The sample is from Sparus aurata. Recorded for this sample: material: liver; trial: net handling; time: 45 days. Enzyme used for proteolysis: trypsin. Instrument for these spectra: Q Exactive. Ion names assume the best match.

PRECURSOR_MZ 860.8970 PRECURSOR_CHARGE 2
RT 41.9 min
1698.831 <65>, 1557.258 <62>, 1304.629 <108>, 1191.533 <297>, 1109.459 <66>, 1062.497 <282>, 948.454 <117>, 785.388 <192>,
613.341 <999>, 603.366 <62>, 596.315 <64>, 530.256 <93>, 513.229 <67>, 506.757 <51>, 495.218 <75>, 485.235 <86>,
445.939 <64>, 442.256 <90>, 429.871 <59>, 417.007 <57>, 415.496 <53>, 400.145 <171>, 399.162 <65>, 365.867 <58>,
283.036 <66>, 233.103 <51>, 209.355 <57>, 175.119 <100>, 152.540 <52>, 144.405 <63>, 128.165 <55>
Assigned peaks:
y1	175.12
y5	613.34
y7	785.39
y8	948.45
y9	1062.50
y10	1191.53
y11	1304.63
b6	530.26
y5-NH3	596.32
b5-H2O	399.16
b5-NH3	400.15
b6-NH3	513.23
Call: TGSGNIENYGDPNQVR
Confidence in the match: 0.90
PTMs: none
Molecular formula: C70H109N23O28
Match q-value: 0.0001
Residues whose order the peaks leave open: T1-N5, G10-D11, P12-V15